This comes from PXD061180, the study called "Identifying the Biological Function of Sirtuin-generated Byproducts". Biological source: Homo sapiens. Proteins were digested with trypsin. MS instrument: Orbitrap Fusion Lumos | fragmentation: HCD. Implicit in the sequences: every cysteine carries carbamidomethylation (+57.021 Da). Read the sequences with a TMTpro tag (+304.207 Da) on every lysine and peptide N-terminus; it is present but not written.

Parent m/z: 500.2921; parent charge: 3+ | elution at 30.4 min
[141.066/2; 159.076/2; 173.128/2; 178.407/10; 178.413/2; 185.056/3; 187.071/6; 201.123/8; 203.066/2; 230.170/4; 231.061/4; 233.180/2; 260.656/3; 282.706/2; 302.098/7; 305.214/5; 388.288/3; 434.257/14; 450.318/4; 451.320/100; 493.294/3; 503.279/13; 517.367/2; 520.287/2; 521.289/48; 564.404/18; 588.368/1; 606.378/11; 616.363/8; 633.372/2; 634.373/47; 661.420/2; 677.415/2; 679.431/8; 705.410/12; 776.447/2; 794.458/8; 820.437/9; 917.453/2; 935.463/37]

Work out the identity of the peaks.
AD-CO internal 159.076, SL-CO internal 173.128, AD internal 187.071, SL internal 201.123, DD-CO internal 203.066, DD internal 231.061, y2++ 282.706, ADD internal 302.098, whole tag 305.214, b1+ 434.257, y1+ 451.320, a2+ 493.294, b2-H2O+ 503.279, b2+ 521.289, y2+ 564.404, a3+ 606.378, b3-H2O+ 616.363, b3+ 634.373, y3-H2O+ 661.420, a4+ 677.415, y3+ 679.431, b4+ 705.410, y4-H2O+ 776.447, y4+ 794.458, b5+ 820.437, b6-H2O+ 917.453, b6+ 935.463

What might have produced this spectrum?
ESLADDLK
Match probability: 99%

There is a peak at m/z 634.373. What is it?
m/z 634.373 is due to b3+, that is, the first 3 residues (ESL), charge 1+.

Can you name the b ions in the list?
b1, b2, b3, b4, b5 and b6.

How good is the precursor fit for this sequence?
Theoretical m/z 500.2918; mass error +0.6 ppm.